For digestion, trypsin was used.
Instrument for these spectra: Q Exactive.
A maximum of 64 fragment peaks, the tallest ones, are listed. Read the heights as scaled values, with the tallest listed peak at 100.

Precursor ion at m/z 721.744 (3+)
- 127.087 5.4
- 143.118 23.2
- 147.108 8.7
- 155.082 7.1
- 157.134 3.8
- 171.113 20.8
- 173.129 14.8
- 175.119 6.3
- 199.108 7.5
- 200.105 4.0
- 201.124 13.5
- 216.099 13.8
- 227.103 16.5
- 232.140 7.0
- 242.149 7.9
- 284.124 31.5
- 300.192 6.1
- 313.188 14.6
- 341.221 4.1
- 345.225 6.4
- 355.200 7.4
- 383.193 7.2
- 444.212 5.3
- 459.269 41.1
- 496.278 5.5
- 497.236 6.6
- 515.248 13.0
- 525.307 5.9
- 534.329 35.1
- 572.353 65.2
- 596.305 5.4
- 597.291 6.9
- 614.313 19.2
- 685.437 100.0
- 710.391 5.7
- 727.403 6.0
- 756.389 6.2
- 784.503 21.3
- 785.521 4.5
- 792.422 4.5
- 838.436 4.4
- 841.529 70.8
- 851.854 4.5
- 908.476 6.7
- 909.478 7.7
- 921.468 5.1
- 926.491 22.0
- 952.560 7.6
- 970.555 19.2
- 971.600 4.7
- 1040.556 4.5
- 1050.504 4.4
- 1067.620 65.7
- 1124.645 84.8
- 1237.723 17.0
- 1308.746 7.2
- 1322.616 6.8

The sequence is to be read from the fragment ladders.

Converting the precursor at m/z 721.744 (3+) to neutral mass gives 2162.210 Da.

In the y series, reading runs from the C-terminus and begins at water plus a proton (19.018):
y1 175.119: +156.101 = R
y2 232.140: +57.021 = G
y3 345.225: +113.085 = L/I
y4 459.269: +114.044 = N
y5 572.353: +113.084 = L/I
y6 685.437: +113.084 = L/I
y7 784.503: +99.066 = V
y8 841.529: +57.026 = G
y9 970.555: +129.026 = E
y10 1067.620: +97.065 = P
y11 1124.645: +57.025 = G
y12 1237.723: +113.078 = L/I
y13 1308.746: +71.023 = A
Gap between the last y ion and the whole peptide (MH+): 854.47 = residues left unassigned

b ladder as read from the N-terminus, with a proton (1.007) as the base:
b2 171.113: +170.106 = a gap that could be A + V, or G + L/I
b? 515.248: +344.135 = residues left unassigned
b? 614.313: +99.065 = V
b? 727.403: +113.090 = L/I
b? 926.491: +199.088 = a gap that could be A + Q

Given the precursor mass, the b ion at 727.403 and the y ion at 1308.746 break bonds that are 128.08 apart: Q

Together the steps give [170.106 Da][344.135 Da]VLQALGPEGVLLNLGR, with each open stretch written as its mass. L is written for L/I.

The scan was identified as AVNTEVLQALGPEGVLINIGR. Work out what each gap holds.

The gap of 170.106 is AV, calculated 170.106.
The gap of 344.135 is NTE, calculated 344.133.
The whole peptide comes to 2162.206 Da, against 2162.210 measured.

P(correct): 99%
Fragment ions:
685.437: y6
1124.645: y11
841.529: y8
1067.620: y10
572.353: y5
459.269: y4
284.124: internal GPE
143.118: a2
926.491: b9
784.503: y7
171.113: b2
614.313: b6
970.555: y9
1237.723: y12
227.103: internal PE
313.188: internal LQA
216.099: internal NT
515.248: b5
242.149: internal LQ
909.478: b9-NH3
952.560: y9-H2O
199.108: internal PE-CO
383.193: internal PEGV
1308.746: y13
155.082: internal GP
232.140: y2
597.291: b6-NH3
908.476: b9-H2O
497.236: b5-H2O
345.225: y3
175.119: y1
727.403: b7
525.307: y10-H2O++
710.391: y14-NH3++
496.278: internal PEGVL
127.087: internal GP-CO
596.305: b6-H2O
444.212: internal VNTE
838.436: b8-NH3
341.221: internal VLQ
200.105: internal QA
Probable second peptide in the scan: SIVMIGEIGGSAEEDAAQFLK, 3+, precursor 722.37. Ions: b2 201.124, b3 300.192, y7 792.422, y8 921.468, y9 1050.504, y13 1322.616